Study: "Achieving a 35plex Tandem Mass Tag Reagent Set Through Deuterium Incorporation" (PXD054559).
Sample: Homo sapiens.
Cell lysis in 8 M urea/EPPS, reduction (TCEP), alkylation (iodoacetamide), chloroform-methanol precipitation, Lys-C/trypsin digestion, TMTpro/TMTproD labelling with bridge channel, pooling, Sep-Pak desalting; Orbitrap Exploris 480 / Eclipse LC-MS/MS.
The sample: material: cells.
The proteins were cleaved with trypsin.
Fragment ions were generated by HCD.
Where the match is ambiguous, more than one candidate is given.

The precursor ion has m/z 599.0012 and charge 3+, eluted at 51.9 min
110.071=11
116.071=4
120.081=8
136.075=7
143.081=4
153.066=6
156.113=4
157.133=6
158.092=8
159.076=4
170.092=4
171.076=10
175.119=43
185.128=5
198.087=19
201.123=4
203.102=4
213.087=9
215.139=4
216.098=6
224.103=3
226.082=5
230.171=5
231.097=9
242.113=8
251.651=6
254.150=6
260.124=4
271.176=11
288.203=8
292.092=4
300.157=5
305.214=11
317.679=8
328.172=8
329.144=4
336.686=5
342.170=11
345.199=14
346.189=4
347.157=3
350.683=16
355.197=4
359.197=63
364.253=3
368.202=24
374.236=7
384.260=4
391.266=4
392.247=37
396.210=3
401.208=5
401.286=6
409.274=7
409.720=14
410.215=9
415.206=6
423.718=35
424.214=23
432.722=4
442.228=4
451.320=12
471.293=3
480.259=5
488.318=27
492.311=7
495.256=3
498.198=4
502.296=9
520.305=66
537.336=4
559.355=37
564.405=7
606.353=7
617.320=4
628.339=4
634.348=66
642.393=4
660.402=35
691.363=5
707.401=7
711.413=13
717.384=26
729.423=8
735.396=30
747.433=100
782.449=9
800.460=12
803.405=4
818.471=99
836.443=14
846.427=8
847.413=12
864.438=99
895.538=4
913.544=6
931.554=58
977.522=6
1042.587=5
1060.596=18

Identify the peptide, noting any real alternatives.
(+304.21)-SQNTELASTASLLR
How sure: confident, 99%
Not ruled out: none in contention

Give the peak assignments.
mz,ion
175.12,y1+ +R
288.20,y2+ +L
401.29,y3+ +L
488.32,y4+ +S
559.36,y5+ +A
660.40,y6+ +T
747.43,y7+ +S
818.47,y8+ +A
931.55,y9+ +L
1060.60,y10+ +E
392.25,b1+ +(+304.21)-S
520.31,b2+ +Q
634.35,b3+ +N
735.40,b4+ +T
864.44,b5+ +E
977.52,b6+ +L
158.09,y1-NH3+
271.18,y2-NH3+
384.26,y3-NH3+
471.29,y4-NH3+
642.39,y6-H2O+
729.42,y7-H2O+
800.46,y8-H2O+
913.54,y9-H2O+
1042.59,y10-H2O+
502.30,b2-H2O+
617.32,b3-NH3+
717.38,b4-H2O+
846.43,b5-H2O+
847.41,b5-NH3+
364.25,a1+
492.31,a2+
606.35,a3+
707.40,a4+
836.44,a5+
157.13,internal-LA-CO
159.08,internal-AS
185.13,internal-LA
198.09,internal-NT-H2O
201.12,internal-SL
203.10,internal-TE-CO
213.09,internal-TE-H2O
216.10,internal-NT
231.10,internal-TE
242.11,internal-AST-H2O
260.12,internal-AST
347.16,internal-STAS
305.21,intact tag

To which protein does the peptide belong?
Transcription factor JunD (JUND, P17535), residues 305 to 318.

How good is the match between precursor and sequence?
Against the calculated m/z of 599.0009, the error is +0.6 ppm.